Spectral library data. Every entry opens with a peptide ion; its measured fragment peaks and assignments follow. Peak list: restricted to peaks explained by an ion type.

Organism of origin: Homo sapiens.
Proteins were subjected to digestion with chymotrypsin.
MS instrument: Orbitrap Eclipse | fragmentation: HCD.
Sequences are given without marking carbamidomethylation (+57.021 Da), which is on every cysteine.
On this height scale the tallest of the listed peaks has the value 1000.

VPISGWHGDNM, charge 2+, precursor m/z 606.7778
903.340:1000 = y8
1016.424:457 = y9
573.208:341 = y5
557.243:337 = y10 2+
197.128:293 = b2
169.133:253 = a2
1113.475:249 = y10
886.319:162 = y8-NH3
816.312:146 = y7
468.199:144 = int. SGWH
678.336:104 = int. PISGWH
355.198:94 = int. PISG
885.334:85 = y8-H2O
258.145:63 = int. ISG
298.176:56 = int. PIS
240.133:55 = int. ISG-H2O
Certainty: near certain, 99%